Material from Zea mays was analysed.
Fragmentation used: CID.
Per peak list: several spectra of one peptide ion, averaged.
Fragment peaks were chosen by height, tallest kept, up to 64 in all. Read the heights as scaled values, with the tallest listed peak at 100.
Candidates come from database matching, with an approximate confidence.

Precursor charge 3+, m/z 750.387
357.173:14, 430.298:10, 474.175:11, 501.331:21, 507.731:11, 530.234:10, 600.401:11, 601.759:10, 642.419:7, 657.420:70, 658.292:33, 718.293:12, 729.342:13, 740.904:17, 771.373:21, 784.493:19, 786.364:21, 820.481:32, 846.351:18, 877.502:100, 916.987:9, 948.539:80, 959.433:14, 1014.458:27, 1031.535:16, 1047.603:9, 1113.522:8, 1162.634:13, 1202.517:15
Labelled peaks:
  430.298 y4
  501.331 y5 +A
  600.401 y6 +V
  657.420 y7 +G
  820.481 y8 +Y
  877.502 y9 +G
  948.539 y10 +A
  1047.603 y11 +V
  1162.634 y12 +D
  916.987 y18++
  474.175 b5
  718.293 b7 +PF
  846.351 b8 +Q
  959.433 b9 +L
  1202.517 b11 +QD
  357.173 int(LQD)
  530.234 int(PMGPF)
  658.292 int(PMGPFQ)
  729.342 int(PFQLQD)
Peptide: GMPMGPFQLQDVAGYGVALAVK
Confidence in the match: confident
Modifications: none | Explained intensity: 76%